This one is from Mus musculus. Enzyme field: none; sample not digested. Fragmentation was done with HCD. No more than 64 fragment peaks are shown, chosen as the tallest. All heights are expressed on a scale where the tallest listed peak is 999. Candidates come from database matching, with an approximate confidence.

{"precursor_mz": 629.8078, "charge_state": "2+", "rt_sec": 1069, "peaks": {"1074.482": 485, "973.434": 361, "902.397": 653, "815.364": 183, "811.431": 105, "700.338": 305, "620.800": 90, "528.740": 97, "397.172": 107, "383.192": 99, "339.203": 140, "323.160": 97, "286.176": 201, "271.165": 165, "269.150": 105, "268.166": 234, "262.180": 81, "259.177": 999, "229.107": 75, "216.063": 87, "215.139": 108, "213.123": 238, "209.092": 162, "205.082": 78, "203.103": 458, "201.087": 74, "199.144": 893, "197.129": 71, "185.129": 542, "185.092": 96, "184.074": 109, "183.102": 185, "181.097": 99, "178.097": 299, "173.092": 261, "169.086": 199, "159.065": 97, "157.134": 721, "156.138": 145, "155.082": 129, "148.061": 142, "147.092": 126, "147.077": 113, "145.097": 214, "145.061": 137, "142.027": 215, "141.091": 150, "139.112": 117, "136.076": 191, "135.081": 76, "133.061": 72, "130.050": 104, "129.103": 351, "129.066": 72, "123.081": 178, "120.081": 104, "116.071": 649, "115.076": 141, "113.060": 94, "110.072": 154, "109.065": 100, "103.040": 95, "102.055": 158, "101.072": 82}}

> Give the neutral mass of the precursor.
The expression (m/z − 1.00728) × 2 evaluates to 1257.601 Da.

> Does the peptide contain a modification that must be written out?
Negative.

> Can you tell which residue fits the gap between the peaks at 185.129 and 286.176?
The gap amounts to 101.047; the matching residue is threonine (T) at residue mass 101.048.

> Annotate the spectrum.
{"205.082": "y2", "700.338": "y7", "815.364": "y8", "902.397": "y9", "973.434": "y10", "1074.482": "y11", "185.129": "b2", "286.176": "b3", "528.740": "y11-H2O^2+", "268.166": "b3-H2O", "339.203": "b4-H2O", "157.134": "a2", "620.800": "p-H2O^2+"}

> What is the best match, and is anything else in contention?
ALTASDARGPNAD [very strong]

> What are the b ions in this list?
b2 and b3.